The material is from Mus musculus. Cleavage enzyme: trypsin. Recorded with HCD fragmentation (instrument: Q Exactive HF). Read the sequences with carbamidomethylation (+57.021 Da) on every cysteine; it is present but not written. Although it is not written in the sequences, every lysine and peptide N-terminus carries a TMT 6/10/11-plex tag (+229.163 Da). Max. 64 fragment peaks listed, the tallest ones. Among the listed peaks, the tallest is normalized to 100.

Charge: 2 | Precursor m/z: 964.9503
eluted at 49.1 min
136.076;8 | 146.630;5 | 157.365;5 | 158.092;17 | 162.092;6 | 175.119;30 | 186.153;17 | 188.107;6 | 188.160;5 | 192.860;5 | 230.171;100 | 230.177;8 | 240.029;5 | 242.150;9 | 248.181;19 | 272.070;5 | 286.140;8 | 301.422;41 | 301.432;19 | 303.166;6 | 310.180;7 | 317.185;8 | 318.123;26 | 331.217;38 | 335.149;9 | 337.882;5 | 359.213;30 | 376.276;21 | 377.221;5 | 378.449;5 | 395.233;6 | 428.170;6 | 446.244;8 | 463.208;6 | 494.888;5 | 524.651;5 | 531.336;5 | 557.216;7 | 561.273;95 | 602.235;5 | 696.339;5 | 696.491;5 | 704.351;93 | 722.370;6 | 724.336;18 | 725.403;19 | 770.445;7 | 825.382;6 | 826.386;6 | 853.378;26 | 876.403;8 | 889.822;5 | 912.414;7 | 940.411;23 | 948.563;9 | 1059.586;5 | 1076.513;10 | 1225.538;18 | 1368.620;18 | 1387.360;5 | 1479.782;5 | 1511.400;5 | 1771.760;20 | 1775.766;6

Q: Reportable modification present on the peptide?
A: No modifications to list.

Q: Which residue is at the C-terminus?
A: Arginine, symbol R.

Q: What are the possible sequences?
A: ESDYESIGDLQQCR
Probability: 99%

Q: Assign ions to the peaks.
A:
136.076  immonium Y
158.092  y1-NH3
175.119  y1
230.171  whole tag
242.150  int LQ
286.140  int IGD
318.123  y2-NH3
331.217  a1
335.149  y2
359.213  b1
446.244  b2
463.208  y3
561.273  b3
696.339  a4
704.351  y5
724.336  b4
825.382  a5
826.386  a5+i
853.378  b5
876.403  y7
912.414  a6
940.411  b6
1076.513  y9
1225.538  b9
1368.620  y11

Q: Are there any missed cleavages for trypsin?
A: No missed sites.